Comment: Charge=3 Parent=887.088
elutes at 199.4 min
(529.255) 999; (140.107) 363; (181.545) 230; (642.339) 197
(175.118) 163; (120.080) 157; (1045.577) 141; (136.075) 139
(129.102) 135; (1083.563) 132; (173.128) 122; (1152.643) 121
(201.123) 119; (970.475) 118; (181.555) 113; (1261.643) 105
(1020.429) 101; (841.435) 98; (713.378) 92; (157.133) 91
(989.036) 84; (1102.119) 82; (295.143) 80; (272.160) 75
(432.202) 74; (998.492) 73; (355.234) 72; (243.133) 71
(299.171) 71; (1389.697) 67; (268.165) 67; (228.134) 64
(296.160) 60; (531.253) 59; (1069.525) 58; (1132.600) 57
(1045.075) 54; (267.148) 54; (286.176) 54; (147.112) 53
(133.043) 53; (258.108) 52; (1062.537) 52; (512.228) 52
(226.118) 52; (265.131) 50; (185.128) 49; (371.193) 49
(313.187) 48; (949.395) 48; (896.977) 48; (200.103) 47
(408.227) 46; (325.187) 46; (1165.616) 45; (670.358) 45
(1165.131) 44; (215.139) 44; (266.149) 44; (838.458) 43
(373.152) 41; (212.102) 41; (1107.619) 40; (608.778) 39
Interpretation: FFLC[+57.0215]SMYAPVC[+57.0215]TVLEQAIPPC[+57.0215]R (fairly high); FFLC[+57.0215]SMYAPVC[+57.0215]TVLEQALPPC[+57.0215]R (very low)
The sequence fits with Ile and with Leu.
Elemental formula: C119H183N29O32S4; Theoretical neutral mass: 2658.2467 Da; Explained intensity: 56%; Bonds covered: 12 of 21
Marked peaks for the leading candidate: [(120.080, "immonium F"), (133.043, "immonium C(cam)"), (136.075, "immonium Y"), (157.133, "int. AI-CO"), (173.128, "int. TV-CO"), (175.118, "y1"), (185.128, "int. AI"), (200.103, "int. QA"), (201.123, "int. TV"), (215.139, "int. LE-CO"), (243.133, "int. LE"), (258.108, "int. EQ"), (265.131, "y4(2+)"), (267.148, "a2"), (268.165, "int. APV"), (295.143, "b2"), (313.187, "int. QAI"), (371.193, "int. LEQ"), (408.227, "b3"), (432.202, "y3"), (512.228, "y4-NH3"), (529.255, "y4"), (642.339, "y5"), (670.358, "int. PVC[+57.0215]TVL"), (713.378, "y6"), (841.435, "y7"), (949.395, "b7"), (970.475, "y8"), (1020.429, "b8"), (1083.563, "y9")]

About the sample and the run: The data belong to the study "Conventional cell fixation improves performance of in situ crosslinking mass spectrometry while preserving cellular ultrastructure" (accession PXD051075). Species in the dataset: Escherichia coli and Homo sapiens. The sample: strain: A549; material: cells; treatment: 4% formaldehyde fixation; dose: 1 mM labeling reagent; time: 30 min labeling; medium: Ham's F-12K with 10% FBS. Cleaved with trypsin. Fragmentation by HCD; spectra measured on Orbitrap Eclipse.